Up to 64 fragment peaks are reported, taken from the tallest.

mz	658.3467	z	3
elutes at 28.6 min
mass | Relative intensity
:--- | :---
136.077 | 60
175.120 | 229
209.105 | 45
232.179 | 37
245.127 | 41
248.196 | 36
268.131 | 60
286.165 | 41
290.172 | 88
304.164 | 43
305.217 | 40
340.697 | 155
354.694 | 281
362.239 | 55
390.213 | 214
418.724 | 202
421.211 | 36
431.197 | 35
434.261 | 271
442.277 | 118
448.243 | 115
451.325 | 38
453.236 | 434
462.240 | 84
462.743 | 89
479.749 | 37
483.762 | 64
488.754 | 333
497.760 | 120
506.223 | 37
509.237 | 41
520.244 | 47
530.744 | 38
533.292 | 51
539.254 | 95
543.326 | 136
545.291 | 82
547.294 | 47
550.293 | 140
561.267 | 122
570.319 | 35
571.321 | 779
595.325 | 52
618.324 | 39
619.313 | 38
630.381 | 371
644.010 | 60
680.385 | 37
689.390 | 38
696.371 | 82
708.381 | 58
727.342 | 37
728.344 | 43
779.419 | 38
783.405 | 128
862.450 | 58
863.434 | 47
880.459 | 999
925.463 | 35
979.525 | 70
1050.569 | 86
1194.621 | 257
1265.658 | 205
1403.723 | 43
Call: (tmtpro)-EHHAGSAVPSTYAVSR
Certainty: 0.99
PTMs: a TMTpro tag on the N-terminus
Share of listed intensity explained: 72%
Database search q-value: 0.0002
From protein: F-box only protein 41 (Fbxo41, Q6NS60)
Species: Mus musculus
Residues the ladder does not order: Y12-S15
Matched peaks:
immonium Y 136.077
y1 175.120
int. HA 209.105
y2-NH3 245.127
b2^2 286.165
tag ion 305.217
b3^2 354.694
b4^2 390.213
b5^2 418.724
int. YAVS 421.211
b1 434.261
b6-H2O^2 453.236
b6^2 462.240
b6^2 isotope 462.743
b7-H2O^2 488.754
b7^2 497.760
int. PSTYA 520.244
a2 543.326
b8^2 547.294
b2 571.321
y5 595.325
int. PSTYAV 619.313
a3 680.385
y6 696.371
b3 708.381
b4 779.419
y7 783.405
y8-H2O 862.450
y8-NH3 863.434
y8 880.459
y9 979.525
y10 1050.569
y12 1194.621
y13 1265.658

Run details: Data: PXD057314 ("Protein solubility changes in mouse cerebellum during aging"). Derived from Mus musculus. Recorded for this sample: run type: fraction series; material: cerebellum; fraction: 42. Digested with trypsin. Which instrument and fragmentation? Orbitrap Exploris 480 and HCD.